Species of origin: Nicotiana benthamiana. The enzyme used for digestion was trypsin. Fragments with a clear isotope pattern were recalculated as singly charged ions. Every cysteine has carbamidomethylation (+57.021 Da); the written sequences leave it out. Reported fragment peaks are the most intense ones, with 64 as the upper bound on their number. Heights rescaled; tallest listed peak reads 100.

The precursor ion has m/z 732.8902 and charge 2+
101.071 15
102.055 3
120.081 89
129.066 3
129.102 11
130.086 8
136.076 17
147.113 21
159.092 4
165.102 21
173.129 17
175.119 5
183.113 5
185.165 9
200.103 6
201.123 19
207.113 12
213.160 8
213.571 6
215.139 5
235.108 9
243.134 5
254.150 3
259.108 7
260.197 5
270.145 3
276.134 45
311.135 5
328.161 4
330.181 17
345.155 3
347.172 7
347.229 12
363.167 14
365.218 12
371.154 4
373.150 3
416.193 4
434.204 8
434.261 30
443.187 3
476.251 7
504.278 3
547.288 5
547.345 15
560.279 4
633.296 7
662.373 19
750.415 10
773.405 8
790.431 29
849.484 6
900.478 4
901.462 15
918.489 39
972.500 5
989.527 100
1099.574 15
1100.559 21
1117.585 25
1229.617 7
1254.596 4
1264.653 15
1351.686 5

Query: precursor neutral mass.
With 1.00728 as the proton mass, (m/z − 1.00728) × 2 = 1463.766 Da.

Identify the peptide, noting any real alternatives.
LSFQAQQDISSIK
Chance of being right: 98%

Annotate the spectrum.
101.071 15 immonium Q
102.055 3 unknown
120.081 89 immonium F
129.066 3 unknown
129.102 11 y1-H2O
130.086 8 y1-NH3
136.076 17 unknown
147.113 21 y1
159.092 4 unknown
165.102 21 unknown
173.129 17 a2
175.119 5 unknown
183.113 5 b2-H2O
185.165 9 unknown
200.103 6 internal QA
201.123 19 b2
207.113 12 internal SF-CO
213.160 8 unknown
213.571 6 unknown
215.139 5 unknown
235.108 9 internal SF
243.134 5 unknown
254.150 3 unknown
259.108 7 unknown
260.197 5 y2
270.145 3 unknown
276.134 45 internal FQ
311.135 5 unknown
328.161 4 internal QAQ
330.181 17 b3-H2O
345.155 3 internal SFQ-H2O
347.172 7 internal FQA
347.229 12 y3
363.167 14 internal SFQ
365.218 12 unknown
371.154 4 unknown
373.150 3 unknown
416.193 4 unknown
434.204 8 internal SFQA
434.261 30 y4
443.187 3 internal AQQD
476.251 7 b4
504.278 3 unknown
547.288 5 b5
547.345 15 y5
560.279 4 unknown
633.296 7 unknown
662.373 19 y6
750.415 10 unknown
773.405 8 y7-NH3
790.431 29 y7
849.484 6 unknown
900.478 4 y8-H2O
901.462 15 y8-NH3
918.489 39 y8
972.500 5 y9-NH3
989.527 100 y9
1099.574 15 y10-H2O
1100.559 21 y10-NH3
1117.585 25 y10
1229.617 7 unknown
1254.596 4 unknown
1264.653 15 y11
1351.686 5 y12

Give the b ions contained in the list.
b2, b4 and b5.

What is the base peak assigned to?
m/z 989.527 is due to y9, that is, the last 9 residues (AQQDISSIK), charge 1+.

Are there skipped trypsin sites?
No missed sites.

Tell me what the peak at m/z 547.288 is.
The peak at m/z 547.288 is b5: the first 5 residues (LSFQA), charge 1+.